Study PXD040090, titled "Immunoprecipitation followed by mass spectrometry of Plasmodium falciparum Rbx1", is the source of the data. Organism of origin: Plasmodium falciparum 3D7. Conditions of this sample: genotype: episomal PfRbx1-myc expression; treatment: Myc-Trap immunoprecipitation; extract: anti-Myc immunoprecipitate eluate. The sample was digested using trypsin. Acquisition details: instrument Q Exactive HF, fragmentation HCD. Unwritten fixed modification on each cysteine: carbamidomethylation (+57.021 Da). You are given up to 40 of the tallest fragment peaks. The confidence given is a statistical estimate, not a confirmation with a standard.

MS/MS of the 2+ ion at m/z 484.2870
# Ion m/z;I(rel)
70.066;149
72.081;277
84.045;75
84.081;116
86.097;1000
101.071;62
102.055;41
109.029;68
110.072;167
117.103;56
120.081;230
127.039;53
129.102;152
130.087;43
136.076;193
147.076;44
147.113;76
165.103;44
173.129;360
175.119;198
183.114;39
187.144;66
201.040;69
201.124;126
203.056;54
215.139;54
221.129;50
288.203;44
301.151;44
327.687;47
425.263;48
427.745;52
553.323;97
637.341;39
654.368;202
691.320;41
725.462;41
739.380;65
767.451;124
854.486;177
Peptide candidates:
#1 ISLTQHLR	0.99
Mods: none
Molecular formula: C42H74N14O12
Theoretical neutral mass: 966.5611 Da
Backbone bonds with an ion: 7 of 7
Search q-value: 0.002
Labelled peaks:
86.097: Imm-L/I
173.129: a2+
654.368: y5+
175.119: y1+
854.486: y7+
110.072: Imm-H
201.124: b2+
767.451: y6+
553.323: y4+
84.045: Imm-Q-NH3
187.144: int LT-CO
101.071: Imm-Q
215.139: int LT
427.745: y7++
425.263: y3+
327.687: y5++
288.203: y2+
637.341: y5-NH3+
183.114: b2-H2O+